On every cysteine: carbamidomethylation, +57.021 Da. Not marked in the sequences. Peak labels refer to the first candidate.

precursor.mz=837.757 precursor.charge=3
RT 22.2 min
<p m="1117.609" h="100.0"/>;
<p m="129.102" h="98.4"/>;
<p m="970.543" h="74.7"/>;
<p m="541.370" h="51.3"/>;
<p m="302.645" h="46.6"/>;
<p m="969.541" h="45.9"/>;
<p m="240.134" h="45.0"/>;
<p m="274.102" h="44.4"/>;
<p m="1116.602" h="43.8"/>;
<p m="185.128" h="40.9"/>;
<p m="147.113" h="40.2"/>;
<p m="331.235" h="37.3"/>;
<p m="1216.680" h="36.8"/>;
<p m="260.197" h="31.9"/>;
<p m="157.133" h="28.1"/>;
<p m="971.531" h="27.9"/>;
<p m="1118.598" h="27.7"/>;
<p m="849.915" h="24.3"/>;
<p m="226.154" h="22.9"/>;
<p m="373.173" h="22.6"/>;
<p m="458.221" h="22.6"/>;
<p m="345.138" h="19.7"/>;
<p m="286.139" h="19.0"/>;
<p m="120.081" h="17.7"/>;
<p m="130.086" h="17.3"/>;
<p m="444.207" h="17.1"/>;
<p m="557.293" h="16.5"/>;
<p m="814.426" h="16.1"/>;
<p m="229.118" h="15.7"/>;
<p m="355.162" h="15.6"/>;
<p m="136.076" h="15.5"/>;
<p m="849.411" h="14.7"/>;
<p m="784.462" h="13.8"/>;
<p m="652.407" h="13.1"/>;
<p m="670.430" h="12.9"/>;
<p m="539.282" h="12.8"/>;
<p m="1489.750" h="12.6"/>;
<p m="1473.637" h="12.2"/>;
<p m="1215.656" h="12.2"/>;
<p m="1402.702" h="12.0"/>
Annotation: 147.113 = y(1); 849.411 = y(14)++; 814.426 = b(8); 129.102 = y(1)-H2O; 130.086 = y(1)-NH3; 240.134 = b(2)-H2O; 120.081 = imm F; 136.076 = imm Y; 849.915 = y(14)++ isotope
Likeliest peptide: EKGVTALDPKANDFDLMYEQVK
Probability correct: 60%
Precursor neutral mass: 2510.249 Da

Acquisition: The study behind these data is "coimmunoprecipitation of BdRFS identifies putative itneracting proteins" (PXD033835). In terms of species, the sample is from Brachypodium distachyon. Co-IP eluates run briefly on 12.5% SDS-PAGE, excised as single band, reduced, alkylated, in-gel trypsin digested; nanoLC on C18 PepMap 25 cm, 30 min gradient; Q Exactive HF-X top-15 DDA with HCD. The sample: material: leaf; health: healthy; extract: co-immunoprecipitation eluate, in-gel trypsin digest. Proteins were proteolysed with trypsin. Fragmentation was carried out by HCD.